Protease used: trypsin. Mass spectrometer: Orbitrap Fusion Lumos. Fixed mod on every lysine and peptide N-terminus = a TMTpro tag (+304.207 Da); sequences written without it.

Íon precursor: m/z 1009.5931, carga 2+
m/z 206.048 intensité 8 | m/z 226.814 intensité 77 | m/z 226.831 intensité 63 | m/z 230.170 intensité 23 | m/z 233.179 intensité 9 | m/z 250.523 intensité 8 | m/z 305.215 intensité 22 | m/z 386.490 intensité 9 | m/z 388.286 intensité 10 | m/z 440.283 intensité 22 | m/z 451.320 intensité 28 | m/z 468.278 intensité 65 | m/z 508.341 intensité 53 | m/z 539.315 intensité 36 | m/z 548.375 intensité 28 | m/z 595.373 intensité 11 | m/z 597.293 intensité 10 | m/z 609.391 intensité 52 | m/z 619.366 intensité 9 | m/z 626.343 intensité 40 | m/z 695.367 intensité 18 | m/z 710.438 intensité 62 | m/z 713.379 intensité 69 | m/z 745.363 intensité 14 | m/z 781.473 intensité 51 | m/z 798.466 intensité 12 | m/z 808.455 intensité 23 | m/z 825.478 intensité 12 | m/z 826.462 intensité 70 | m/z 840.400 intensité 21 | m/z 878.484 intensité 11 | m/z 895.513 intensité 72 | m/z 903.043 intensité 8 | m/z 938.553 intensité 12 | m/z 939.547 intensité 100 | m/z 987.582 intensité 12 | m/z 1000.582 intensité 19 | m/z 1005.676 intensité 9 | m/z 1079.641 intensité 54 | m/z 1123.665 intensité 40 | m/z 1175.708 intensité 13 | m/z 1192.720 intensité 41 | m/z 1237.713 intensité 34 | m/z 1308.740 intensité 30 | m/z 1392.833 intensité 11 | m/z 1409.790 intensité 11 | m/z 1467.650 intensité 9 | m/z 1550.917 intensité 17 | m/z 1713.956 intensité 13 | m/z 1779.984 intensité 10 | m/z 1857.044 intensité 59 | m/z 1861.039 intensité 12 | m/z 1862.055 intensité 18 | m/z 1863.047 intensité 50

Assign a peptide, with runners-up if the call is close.
1) YASSILALNATTGK	99%

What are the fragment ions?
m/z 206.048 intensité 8 [unassigned] | m/z 226.814 intensité 77 [unassigned] | m/z 226.831 intensité 63 [unassigned] | m/z 230.170 intensité 23 [unassigned] | m/z 233.179 intensité 9 [unassigned] | m/z 250.523 intensité 8 [unassigned] | m/z 305.215 intensité 22 [intact tag] | m/z 386.490 intensité 9 [unassigned] | m/z 388.286 intensité 10 [unassigned] | m/z 440.283 intensité 22 [a1] | m/z 451.320 intensité 28 [y1] | m/z 468.278 intensité 65 [b1] | m/z 508.341 intensité 53 [y2] | m/z 539.315 intensité 36 [b2] | m/z 548.375 intensité 28 [unassigned] | m/z 595.373 intensité 11 [unassigned] | m/z 597.293 intensité 10 [unassigned] | m/z 609.391 intensité 52 [y3] | m/z 619.366 intensité 9 [unassigned] | m/z 626.343 intensité 40 [b3] | m/z 695.367 intensité 18 [b4-H2O] | m/z 710.438 intensité 62 [y4] | m/z 713.379 intensité 69 [b4] | m/z 745.363 intensité 14 [unassigned] | m/z 781.473 intensité 51 [y5] | m/z 798.466 intensité 12 [a5] | m/z 808.455 intensité 23 [b5-H2O] | m/z 825.478 intensité 12 [unassigned] | m/z 826.462 intensité 70 [b5] | m/z 840.400 intensité 21 [unassigned] | m/z 878.484 intensité 11 [y6-NH3] | m/z 895.513 intensité 72 [y6] | m/z 903.043 intensité 8 [unassigned] | m/z 938.553 intensité 12 [unassigned] | m/z 939.547 intensité 100 [b6] | m/z 987.582 intensité 12 [unassigned] | m/z 1000.582 intensité 19 [precursor-H2O++] | m/z 1005.676 intensité 9 [unassigned] | m/z 1079.641 intensité 54 [y8] | m/z 1123.665 intensité 40 [b8] | m/z 1175.708 intensité 13 [y9-NH3] | m/z 1192.720 intensité 41 [y9] | m/z 1237.713 intensité 34 [b9] | m/z 1308.740 intensité 30 [b10] | m/z 1392.833 intensité 11 [y11] | m/z 1409.790 intensité 11 [b11] | m/z 1467.650 intensité 9 [unassigned] | m/z 1550.917 intensité 17 [y13] | m/z 1713.956 intensité 13 [unassigned] | m/z 1779.984 intensité 10 [unassigned] | m/z 1857.044 intensité 59 [unassigned] | m/z 1861.039 intensité 12 [unassigned] | m/z 1862.055 intensité 18 [unassigned] | m/z 1863.047 intensité 50 [unassigned]

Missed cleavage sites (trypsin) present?
No missed cleavages.

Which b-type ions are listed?
b1, b2, b3, b4, b5, b6, b8, b9, b10 and b11.